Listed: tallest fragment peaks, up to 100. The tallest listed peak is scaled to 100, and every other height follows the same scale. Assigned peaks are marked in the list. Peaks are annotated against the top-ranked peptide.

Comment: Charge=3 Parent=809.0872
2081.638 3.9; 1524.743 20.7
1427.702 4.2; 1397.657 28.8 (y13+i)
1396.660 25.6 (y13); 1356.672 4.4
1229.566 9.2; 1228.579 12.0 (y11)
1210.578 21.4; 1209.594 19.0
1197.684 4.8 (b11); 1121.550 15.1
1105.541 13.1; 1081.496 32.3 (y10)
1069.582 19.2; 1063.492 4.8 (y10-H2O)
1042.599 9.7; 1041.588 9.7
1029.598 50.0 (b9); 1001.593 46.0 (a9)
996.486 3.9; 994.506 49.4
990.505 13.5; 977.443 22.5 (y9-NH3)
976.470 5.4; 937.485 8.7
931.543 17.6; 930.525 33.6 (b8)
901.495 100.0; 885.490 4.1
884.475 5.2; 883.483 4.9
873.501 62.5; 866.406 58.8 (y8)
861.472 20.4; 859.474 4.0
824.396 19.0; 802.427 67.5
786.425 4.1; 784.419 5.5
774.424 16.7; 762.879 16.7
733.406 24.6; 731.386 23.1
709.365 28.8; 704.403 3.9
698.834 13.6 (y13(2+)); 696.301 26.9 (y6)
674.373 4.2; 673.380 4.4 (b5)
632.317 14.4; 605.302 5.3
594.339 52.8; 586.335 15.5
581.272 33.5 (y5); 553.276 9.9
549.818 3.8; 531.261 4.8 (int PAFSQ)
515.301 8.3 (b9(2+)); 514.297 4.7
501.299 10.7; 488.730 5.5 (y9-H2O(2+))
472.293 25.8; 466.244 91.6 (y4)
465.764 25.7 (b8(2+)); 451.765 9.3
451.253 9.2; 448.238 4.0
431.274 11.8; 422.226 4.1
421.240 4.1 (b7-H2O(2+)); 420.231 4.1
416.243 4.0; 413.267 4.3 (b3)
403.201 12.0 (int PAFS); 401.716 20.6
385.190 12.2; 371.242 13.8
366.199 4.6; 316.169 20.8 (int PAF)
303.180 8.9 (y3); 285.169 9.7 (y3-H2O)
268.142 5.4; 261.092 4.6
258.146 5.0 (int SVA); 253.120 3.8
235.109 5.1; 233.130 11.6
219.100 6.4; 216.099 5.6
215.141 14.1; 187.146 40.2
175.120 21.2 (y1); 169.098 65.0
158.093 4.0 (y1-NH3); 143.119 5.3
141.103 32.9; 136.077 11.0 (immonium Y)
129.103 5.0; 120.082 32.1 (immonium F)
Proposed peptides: {"KQRPYSVAVPAFSQGLDDYGAR": 0.99}
PTMs: none; Precursor mass error: +8.7 ppm; Share of listed intensity explained: 38%; Cleavages seen: 12 of 21; Protein: BAR/IMD domain-containing adapter protein 2 (BAIAP2, Q9UQB8); Position in protein: 487-508; Neutral mass: 2424.240 Da

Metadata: Sample organism: Homo sapiens. Fragment ions were generated by HCD.